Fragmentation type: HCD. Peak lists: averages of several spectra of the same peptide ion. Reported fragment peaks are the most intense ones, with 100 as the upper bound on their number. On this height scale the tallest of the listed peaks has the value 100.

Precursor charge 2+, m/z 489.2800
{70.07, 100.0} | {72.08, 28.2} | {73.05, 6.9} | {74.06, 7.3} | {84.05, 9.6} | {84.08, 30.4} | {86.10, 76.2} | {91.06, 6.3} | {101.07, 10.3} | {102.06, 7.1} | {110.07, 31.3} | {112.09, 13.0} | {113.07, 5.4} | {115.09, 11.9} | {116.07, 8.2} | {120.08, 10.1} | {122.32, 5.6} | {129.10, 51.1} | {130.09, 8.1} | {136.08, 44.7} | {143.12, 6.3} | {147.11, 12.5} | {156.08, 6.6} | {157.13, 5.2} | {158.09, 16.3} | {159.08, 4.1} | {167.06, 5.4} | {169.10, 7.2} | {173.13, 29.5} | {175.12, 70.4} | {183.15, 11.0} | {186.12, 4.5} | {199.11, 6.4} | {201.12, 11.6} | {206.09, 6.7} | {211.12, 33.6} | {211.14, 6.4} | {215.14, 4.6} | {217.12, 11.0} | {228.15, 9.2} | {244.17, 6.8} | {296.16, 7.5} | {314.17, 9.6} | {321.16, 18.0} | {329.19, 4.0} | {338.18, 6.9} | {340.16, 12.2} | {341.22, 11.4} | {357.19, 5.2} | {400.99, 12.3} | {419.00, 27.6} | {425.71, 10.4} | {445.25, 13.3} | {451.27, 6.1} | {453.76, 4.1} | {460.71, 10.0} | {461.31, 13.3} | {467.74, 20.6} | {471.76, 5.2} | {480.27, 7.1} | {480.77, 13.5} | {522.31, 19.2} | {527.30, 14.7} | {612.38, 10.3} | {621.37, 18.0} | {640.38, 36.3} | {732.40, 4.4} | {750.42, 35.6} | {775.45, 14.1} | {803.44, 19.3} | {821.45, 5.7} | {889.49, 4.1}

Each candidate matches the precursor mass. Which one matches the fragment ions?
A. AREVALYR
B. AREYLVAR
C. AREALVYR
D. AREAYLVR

The answer is A.

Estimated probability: 0.99
Assigned peaks: 72.08 Imm-V | 84.05 Imm-E-H2O | 86.10 Imm-L/I | 102.06 Imm-E | 112.09 Imm-R-NH3 | 136.08 Imm-Y | 158.09 y1-NH3 | 175.12 y1 | 211.12 b2-NH3 | 228.15 b2 | 321.16 y2-NH3 | 329.19 a3 | 338.18 y2 | 340.16 b3-NH3 | 357.19 b3 | 445.25 y7-NH3++ | 451.27 y3 | 453.76 y7++ | 480.27 prec-H2O++ | 480.77 prec-NH3++ | 522.31 y4 | 527.30 b5 | 612.38 a6 | 621.37 y5 | 640.38 b6 | 732.40 y6-H2O | 750.42 y6 | 775.45 a7 | 803.44 b7 | 889.49 y7-NH3